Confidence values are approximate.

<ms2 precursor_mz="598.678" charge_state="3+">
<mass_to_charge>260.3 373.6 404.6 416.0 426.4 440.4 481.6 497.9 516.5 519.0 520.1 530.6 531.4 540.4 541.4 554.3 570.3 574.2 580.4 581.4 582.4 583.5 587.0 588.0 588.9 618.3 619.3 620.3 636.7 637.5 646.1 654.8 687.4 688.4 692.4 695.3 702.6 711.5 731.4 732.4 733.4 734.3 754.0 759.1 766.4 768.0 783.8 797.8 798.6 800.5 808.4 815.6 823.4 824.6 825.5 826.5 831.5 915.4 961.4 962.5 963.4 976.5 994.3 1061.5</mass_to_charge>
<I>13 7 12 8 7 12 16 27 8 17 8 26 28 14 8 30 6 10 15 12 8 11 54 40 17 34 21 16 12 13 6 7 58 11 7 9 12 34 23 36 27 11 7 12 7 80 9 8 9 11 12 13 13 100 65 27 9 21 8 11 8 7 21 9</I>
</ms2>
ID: EHLLMALADLSNILIK
Probability correct: 0.99
PTMs: none
Calculated monoisotopic mass: 1793.0121 Da
Explained intensity: 39%
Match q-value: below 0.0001
Protein's organism: Bemisia tabaci
Neutral mass: 1793.012 Da
Ions assigned: y2 at 260.3 | b7++ at 404.6 | b8++ at 440.4 | b9++ at 497.9 | b10++ at 554.3 | b12++ at 654.8 | y6 at 687.4 | y6 M+1 at 688.4 | b6 at 695.3 | b13++ at 711.5 | b14++ at 768.0 | y7 at 800.5 | b7 at 808.4 | b15-H2O++ at 815.6 | b15++ at 824.6 | y8 at 915.4 | b9-H2O at 976.5 | b9 at 994.3

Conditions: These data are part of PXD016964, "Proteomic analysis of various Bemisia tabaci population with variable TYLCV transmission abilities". This one is from Bemisia tabaci. Digest: trypsin. The experiment used LTQ Orbitrap Velos as its mass spectrometer. Fragment tolerance: 0.5 m/z.